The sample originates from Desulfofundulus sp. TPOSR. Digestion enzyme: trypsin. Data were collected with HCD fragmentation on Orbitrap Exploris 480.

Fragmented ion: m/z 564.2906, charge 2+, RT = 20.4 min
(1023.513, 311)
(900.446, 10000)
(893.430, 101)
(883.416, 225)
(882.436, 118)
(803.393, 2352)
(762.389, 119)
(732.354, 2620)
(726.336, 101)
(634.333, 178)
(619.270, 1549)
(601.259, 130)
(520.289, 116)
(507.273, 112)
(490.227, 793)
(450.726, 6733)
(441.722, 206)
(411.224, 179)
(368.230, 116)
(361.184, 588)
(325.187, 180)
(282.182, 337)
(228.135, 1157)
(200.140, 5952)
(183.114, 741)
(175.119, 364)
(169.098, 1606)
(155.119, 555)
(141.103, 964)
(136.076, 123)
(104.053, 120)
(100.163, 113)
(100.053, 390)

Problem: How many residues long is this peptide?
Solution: It has 10 residues.

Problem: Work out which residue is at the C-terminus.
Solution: Arginine, symbol R.

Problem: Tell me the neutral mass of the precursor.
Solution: The m/z less the proton mass (1.00728), all multiplied by 2, is 1126.567 Da.

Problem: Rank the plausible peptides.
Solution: NLPALEEGER - 99%

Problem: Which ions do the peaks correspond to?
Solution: [(141.103, "internal-PA-CO"), (169.098, "internal-PA"), (175.119, "y1"), (200.140, "a2"), (228.135, "b2"), (282.182, "internal-LPA"), (325.187, "b3"), (361.184, "y3"), (411.224, "internal-PALE"), (441.722, "y8-H2O 2+"), (450.726, "y8 2+"), (490.227, "y4"), (507.273, "y9 2+"), (601.259, "y5-H2O"), (619.270, "y5"), (732.354, "y6"), (803.393, "y7"), (882.436, "y8-H2O"), (883.416, "y8-NH3"), (900.446, "y8")]

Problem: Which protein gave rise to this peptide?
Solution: Uncharacterized conserved protein, DUF169 family (SAMN02745219_02339, A0A1M6IIP1, Desulfofundulus thermosubterraneus), residues 104 to 113.

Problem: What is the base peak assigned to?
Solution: The peak at m/z 900.446 is the ion y8, which here means the last 8 residues (PALEEGER), charge 1+.

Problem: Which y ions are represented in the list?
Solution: y1, y3, y4, y5, y6, y7, y8 and y9.

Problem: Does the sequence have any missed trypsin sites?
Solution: Count: 0.